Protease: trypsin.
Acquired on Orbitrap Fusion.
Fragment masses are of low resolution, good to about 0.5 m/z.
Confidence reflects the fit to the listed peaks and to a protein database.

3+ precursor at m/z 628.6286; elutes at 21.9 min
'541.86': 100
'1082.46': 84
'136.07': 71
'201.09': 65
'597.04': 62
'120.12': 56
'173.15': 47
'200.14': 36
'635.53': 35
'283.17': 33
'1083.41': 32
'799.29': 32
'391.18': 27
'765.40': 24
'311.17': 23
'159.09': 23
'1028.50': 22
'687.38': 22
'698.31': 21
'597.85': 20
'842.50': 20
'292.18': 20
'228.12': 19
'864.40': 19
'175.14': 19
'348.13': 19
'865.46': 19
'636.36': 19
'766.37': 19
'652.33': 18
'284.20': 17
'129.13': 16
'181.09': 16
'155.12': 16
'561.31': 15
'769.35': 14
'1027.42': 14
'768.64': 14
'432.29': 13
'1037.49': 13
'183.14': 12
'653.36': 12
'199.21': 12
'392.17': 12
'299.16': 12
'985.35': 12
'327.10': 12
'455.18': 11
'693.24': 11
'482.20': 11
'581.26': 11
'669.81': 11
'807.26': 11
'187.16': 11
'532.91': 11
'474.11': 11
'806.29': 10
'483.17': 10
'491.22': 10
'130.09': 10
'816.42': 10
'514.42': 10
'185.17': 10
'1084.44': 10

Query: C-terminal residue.
Arginine (R)

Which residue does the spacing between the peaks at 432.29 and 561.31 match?
Gap: 129.02 | Match: glutamate (E) | Residue mass: 129.04

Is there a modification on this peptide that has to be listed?
No reportable modification.

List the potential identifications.
AEFYYQPWTHEAVSR
ID confidence: almost certain

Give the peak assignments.
175.14,y1
181.09,y3++
432.29,y4
561.31,y5
698.31,y6
799.29,y7
985.35,y8
1082.46,y9
541.86,y9++
687.38,y11++
769.35,y12++
842.50,y13++
201.09,b2
348.13,b3
173.15,a2
120.12,imm F
136.07,imm Y
159.09,imm W
1083.41,y9 iso1

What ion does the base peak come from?
m/z 541.86 corresponds to y9++, i.e. the last 9 residues (PWTHEAVSR), charge 2+.